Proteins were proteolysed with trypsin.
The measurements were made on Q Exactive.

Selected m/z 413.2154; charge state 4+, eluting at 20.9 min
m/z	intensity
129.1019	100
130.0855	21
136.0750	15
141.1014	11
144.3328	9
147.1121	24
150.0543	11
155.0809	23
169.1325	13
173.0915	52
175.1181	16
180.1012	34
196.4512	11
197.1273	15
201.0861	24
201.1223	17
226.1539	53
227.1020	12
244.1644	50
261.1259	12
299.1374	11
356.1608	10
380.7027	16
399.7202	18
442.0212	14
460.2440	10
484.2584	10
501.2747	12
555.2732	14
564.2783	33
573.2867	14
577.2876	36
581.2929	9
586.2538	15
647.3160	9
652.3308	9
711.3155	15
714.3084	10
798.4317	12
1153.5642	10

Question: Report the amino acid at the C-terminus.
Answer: Lysine (K).

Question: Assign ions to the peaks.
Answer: 129.10 y1-H2O, 130.09 y1-NH3, 147.11 y1, 173.09 a2, 201.09 b2, 226.15 y2-H2O, 244.16 y2, 399.72 y7++, 460.24 y12+++, 555.27 y5-H2O, 573.29 y5, 577.29 y10++, 581.29 internal-PKPEE, 652.33 internal-PEEPKA, 798.43 y7, 1153.56 y10

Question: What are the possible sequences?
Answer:
1. AEAPKPEEPKAEEPK (confidence 99%)

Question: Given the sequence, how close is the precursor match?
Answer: Computed m/z 413.2150, giving +1.0 ppm error.